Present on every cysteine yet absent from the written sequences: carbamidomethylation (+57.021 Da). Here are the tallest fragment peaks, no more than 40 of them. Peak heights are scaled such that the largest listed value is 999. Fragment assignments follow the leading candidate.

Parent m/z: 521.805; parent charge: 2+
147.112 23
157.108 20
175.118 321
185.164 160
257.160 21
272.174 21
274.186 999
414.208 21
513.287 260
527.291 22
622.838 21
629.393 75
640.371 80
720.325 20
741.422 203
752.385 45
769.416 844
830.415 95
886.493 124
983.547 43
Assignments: y2+ (274.186); b7+ (769.416); y1+ (175.118); precursor-NH3++ (513.287); a7+ (741.422); y8+ (886.493); b6+ (640.371); y5+ (629.393); b7-NH3+ (752.385); b5+ (527.291); b4+ (414.208); y2-NH3+ (257.160); y1-H2O+ (157.108)
Assignment: RGAEIIEVR
Conf.: confident
PTMs: none
Chemical formula: C44H79N15O14
Matched intensity: 89%
Bond coverage: 6 of 8
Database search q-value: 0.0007
Neutral mass: 1041.595 Da
Order not fixed by the main ion series: G2-E4

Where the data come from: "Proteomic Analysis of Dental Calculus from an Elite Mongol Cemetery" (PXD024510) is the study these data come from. Experimental condition: organism: Homo sapiens; material: dental calculus (archaeological); extract: SP3 protein extraction, trypsin digest. Enzymatic digestion was performed using trypsin. Mass spectrometer: Q Exactive.